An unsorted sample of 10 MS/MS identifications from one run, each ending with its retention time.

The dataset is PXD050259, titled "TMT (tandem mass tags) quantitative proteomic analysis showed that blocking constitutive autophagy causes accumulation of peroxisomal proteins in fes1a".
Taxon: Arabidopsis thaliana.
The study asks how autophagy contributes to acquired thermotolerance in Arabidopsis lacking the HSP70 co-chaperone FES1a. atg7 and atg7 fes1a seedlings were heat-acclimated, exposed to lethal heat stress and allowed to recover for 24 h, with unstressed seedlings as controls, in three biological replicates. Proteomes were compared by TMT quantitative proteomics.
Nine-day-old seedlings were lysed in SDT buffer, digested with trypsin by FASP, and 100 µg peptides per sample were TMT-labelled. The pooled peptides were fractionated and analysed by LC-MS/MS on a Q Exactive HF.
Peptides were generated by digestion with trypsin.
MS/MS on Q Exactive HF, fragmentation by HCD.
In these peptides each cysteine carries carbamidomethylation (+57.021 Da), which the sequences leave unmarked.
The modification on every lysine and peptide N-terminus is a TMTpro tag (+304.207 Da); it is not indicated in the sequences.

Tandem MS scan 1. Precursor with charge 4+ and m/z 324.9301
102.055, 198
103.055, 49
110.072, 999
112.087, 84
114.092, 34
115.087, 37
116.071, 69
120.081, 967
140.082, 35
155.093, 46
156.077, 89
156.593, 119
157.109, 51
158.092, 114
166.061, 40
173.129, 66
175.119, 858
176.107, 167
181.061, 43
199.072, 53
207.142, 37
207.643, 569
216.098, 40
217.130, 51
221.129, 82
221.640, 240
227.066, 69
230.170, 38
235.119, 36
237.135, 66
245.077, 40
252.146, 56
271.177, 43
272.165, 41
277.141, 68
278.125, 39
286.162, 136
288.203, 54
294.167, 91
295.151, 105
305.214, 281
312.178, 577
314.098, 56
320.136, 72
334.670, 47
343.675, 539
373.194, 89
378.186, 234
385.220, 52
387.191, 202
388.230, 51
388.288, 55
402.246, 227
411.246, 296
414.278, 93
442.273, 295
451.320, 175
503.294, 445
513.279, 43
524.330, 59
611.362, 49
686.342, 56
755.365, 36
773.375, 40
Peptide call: HEDSLVHR 99%
Identified fragments:
mz,ion
102.06,immonium E
110.07,immonium H
112.09,immonium R-NH3
156.59,y2(2+)
157.11,y1-H2O
158.09,y1-NH3
175.12,y1
221.64,b1(2+)
227.07,int ED-H2O
237.14,int VH
245.08,int ED
286.16,b2(2+)
294.17,y2-H2O
295.15,y2-NH3
305.21,whole tag
312.18,y2
334.67,b3-H2O(2+)
343.68,b3(2+)
378.19,b4-H2O(2+)
387.19,b4(2+)
411.25,y3
414.28,a1
442.27,b1
524.33,y4
611.36,y5
686.34,b3
755.37,b4-H2O
773.38,b4
Elution time: 16.6 minutes

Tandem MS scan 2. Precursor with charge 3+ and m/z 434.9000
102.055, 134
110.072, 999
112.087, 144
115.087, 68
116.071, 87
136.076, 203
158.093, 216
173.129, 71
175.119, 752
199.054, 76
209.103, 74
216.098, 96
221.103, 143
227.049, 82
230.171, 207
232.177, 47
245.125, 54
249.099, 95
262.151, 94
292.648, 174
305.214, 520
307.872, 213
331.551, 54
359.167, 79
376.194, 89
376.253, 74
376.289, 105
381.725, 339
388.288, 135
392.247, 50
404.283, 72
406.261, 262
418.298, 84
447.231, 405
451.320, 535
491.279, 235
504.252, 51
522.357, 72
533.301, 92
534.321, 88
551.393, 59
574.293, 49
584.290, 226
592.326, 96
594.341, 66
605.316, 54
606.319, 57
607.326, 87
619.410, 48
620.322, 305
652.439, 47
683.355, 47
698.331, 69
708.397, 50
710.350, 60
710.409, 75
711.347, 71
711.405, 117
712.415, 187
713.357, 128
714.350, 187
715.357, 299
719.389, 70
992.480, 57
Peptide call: ADEVHANSR 90%
Identified fragments:
mz,ion
102.06,immonium E
110.07,immonium H
112.09,immonium R-NH3
158.09,y1-NH3
175.12,y1
245.13,y2-NH3
262.15,y2
292.65,y5(2+)
305.21,whole tag
359.17,y3-NH3
376.19,y3
376.25,b1
447.23,y4
491.28,b2
584.29,y5
592.33,a3
620.32,b3
683.36,y6
719.39,b4
Elution time: 13.4 minutes

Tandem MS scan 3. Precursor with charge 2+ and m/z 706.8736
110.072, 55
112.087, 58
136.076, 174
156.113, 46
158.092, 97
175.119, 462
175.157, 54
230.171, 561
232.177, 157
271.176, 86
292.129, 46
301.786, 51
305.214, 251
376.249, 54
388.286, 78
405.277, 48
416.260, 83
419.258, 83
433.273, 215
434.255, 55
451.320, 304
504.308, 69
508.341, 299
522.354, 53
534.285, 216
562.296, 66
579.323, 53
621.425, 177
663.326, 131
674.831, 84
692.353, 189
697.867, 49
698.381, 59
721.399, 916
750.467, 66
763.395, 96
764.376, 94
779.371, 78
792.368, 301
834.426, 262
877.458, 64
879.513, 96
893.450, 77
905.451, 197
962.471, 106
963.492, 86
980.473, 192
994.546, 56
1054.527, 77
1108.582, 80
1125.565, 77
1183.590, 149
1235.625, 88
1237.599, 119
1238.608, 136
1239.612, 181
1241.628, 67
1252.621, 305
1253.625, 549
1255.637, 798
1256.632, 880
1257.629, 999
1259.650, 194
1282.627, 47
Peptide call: QSGDAAYGALR 99%
Identified fragments:
mz,ion
112.09,immonium R-NH3
136.08,immonium Y
158.09,y1-NH3
175.12,y1
271.18,y2-NH3
292.13,int AYG
305.21,whole tag
405.28,a1
416.26,y4
433.27,b1
562.30,y5-NH3
579.32,y5
692.35,b4
697.87,p-H2O(2+)
721.40,y7
763.40,b5
834.43,b6
893.45,y9
962.47,y10-H2O
980.47,y10
1054.53,b8
1125.57,b9
Elution time: 36.5 minutes

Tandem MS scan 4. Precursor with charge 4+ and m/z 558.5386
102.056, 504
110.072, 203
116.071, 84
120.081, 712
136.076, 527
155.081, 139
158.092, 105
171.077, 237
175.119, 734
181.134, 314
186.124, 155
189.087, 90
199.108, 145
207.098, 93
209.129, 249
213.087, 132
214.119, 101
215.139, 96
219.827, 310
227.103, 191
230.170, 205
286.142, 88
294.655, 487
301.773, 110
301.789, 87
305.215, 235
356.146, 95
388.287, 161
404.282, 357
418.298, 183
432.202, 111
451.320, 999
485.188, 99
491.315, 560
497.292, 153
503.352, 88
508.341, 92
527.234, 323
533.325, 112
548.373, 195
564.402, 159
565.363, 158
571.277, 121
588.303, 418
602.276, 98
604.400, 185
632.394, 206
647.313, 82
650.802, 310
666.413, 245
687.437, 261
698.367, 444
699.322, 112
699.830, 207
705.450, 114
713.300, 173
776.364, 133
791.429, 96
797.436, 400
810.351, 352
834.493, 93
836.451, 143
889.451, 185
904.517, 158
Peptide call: VSLTEPPEEEIDPCRR 99%
Identified fragments:
mz,ion
102.06,immonium E
158.09,y1-NH3
175.12,y1
286.14,y4-NH3(2+)
294.66,y4(2+)
305.22,whole tag
356.15,int PEE
404.28,b1
485.19,int PEEE
491.32,b2
571.28,y4-NH3
588.30,y4
602.28,y9(2+)
604.40,b3
650.80,y10(2+)
687.44,b4-H2O
699.32,y11(2+)
705.45,b4
713.30,int PEEEID
834.49,b5
Elution time: 56.7 minutes

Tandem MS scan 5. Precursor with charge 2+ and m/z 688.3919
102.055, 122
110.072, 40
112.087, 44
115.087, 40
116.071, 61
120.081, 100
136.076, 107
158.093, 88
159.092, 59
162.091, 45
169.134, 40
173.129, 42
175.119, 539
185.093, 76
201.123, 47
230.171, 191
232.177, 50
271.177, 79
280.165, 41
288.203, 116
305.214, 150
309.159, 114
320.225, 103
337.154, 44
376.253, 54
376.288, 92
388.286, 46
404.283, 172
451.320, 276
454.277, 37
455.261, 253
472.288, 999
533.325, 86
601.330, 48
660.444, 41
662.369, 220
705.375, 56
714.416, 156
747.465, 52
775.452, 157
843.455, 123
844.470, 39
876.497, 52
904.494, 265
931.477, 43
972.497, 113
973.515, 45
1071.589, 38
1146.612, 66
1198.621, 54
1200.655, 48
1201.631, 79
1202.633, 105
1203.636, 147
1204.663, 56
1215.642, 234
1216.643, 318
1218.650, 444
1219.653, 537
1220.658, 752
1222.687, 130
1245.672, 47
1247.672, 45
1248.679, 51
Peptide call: VEELEPSIR 99%
Identified fragments:
mz,ion
102.06,immonium E
112.09,immonium R-NH3
158.09,y1-NH3
175.12,y1
271.18,y2-NH3
288.20,y2
305.21,whole tag
376.29,a1
404.28,b1
454.28,y4-H2O
455.26,y4-NH3
472.29,y4
533.33,b2
601.33,y5
662.37,b3
714.42,y6
775.45,b4
843.46,y7
876.50,a5
904.49,b5
972.50,y8
Elution time: 57.1 minutes

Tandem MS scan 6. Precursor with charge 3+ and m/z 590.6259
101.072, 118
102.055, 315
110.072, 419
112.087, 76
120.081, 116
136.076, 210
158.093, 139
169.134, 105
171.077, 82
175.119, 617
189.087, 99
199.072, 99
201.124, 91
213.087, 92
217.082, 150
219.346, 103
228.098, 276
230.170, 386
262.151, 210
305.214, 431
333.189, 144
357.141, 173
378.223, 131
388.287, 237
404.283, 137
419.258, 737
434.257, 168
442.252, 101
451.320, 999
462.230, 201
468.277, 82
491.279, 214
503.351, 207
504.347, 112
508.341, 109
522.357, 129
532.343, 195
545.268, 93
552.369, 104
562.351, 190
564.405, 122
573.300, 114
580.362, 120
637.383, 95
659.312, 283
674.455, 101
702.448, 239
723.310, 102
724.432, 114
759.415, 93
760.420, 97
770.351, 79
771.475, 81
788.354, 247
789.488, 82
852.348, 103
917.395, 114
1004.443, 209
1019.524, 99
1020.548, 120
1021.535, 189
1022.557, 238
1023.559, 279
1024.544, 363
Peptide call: NLGLSEENM(ox)EASR 99%
Identified fragments:
mz,ion
102.06,immonium E
112.09,immonium R-NH3
158.09,y1-NH3
175.12,y1
262.15,y2
305.21,whole tag
333.19,y3
419.26,b1
462.23,y4
504.35,a2
532.34,b2
545.27,y5-CH4SO
659.31,y6-CH4SO
674.46,a4
702.45,b4
723.31,y6
771.48,b5-H2O
788.35,y7-CH4SO
852.35,y7
917.40,y8-CH4SO
Elution time: 39.8 minutes

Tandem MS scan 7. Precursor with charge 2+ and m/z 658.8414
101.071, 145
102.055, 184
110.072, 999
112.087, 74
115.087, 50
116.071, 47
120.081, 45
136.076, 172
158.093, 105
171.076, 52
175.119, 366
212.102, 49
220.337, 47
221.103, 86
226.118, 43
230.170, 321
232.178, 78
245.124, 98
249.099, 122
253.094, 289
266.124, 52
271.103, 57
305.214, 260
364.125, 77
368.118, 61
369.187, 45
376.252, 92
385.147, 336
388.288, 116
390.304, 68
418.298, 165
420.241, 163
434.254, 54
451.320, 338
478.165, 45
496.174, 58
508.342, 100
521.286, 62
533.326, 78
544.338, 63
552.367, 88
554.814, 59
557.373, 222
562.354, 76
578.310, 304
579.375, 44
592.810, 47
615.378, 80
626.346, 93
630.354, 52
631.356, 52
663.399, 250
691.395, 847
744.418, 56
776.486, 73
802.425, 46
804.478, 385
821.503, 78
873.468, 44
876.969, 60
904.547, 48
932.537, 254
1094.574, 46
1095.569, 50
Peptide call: DTGLLQHDN 98%
Identified fragments:
mz,ion
101.07,immonium Q
110.07,immonium H
305.21,whole tag
368.12,y3-NH3
385.15,y3
420.24,b1
496.17,y4-NH3
521.29,b2
578.31,b3
592.81,b8(2+)
663.40,a4
691.40,b4
776.49,a5
804.48,b5
904.55,a6
932.54,b6
Elution time: 37.9 minutes

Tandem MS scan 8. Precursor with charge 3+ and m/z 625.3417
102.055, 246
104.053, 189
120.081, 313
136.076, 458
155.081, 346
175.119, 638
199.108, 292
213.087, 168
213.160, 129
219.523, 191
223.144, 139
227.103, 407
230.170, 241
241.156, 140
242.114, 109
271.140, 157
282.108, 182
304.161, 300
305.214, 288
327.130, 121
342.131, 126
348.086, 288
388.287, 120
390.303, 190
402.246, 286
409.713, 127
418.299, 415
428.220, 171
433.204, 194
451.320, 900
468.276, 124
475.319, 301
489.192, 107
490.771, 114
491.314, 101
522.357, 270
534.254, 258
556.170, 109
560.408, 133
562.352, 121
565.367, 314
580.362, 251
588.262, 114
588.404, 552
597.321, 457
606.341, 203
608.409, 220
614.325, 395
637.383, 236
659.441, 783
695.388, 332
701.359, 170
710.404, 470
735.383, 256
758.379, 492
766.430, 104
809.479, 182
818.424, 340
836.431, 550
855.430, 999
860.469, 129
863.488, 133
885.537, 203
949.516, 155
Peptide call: SVDETLMVDEK 99%
Identified fragments:
mz,ion
102.06,immonium E
104.05,immonium M
305.21,whole tag
451.32,y1
491.31,b2
562.35,y2-H2O
580.36,y2
606.34,b3
695.39,y3
735.38,b4
818.42,b5-H2O
836.43,b5
949.52,b6
Elution time: 63.7 minutes

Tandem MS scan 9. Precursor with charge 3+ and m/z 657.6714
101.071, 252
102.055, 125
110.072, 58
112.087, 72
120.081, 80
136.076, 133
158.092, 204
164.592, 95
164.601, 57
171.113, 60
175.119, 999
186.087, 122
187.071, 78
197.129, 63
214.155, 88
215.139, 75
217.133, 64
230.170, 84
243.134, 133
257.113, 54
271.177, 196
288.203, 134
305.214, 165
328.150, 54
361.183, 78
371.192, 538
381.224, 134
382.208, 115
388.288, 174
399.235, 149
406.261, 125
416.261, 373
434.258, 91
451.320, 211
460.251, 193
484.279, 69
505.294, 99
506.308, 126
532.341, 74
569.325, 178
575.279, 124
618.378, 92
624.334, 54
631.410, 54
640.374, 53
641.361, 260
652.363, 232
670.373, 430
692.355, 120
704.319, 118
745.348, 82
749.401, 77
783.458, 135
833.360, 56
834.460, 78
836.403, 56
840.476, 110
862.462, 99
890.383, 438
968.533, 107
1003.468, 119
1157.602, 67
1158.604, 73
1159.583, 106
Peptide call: TYTLGQLGEEDVADR 99%
Identified fragments:
mz,ion
101.07,immonium Q
102.06,immonium E
112.09,immonium R-NH3
136.08,immonium Y
158.09,y1-NH3
171.11,int LG
175.12,y1
186.09,int GQ
187.07,int GE
197.13,int TL-H2O
215.14,int TL
305.21,whole tag
361.18,y3
406.26,b1
460.25,y4
569.33,b2
575.28,y5
652.36,b3-H2O
670.37,b3
704.32,y6
783.46,b4
833.36,y7
840.48,b5
890.38,y8
968.53,b6
1003.47,y9
Elution time: 64.9 minutes

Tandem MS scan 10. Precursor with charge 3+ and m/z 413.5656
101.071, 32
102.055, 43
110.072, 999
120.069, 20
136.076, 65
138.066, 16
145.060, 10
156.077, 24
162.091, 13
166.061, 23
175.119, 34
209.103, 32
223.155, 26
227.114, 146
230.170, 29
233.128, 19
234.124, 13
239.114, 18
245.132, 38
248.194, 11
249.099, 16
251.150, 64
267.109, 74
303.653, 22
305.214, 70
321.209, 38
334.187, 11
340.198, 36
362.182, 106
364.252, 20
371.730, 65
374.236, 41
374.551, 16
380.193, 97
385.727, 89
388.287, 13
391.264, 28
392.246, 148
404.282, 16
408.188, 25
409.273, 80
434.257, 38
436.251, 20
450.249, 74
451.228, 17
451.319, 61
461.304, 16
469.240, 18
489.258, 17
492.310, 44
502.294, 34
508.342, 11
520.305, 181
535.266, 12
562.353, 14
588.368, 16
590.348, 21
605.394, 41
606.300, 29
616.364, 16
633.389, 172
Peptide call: SQLHELHA 99%
Identified fragments:
mz,ion
101.07,immonium Q
102.06,immonium E
110.07,immonium H
209.10,y2-H2O
223.16,int LH-CO
227.11,y2
239.11,int HE-CO
249.10,int HE-H2O
251.15,int LH
267.11,int HE
303.65,y5(2+)
305.21,whole tag
340.20,y3
362.18,int LHE-H2O
364.25,a1
380.19,int LHE
385.73,b4(2+)
392.25,b1
450.25,b5(2+)
451.23,y4-H2O
469.24,y4
492.31,a2
502.29,b2-H2O
520.31,b2
605.39,a3
606.30,y5
616.36,b3-NH3
633.39,b3
Elution time: 31.1 minutes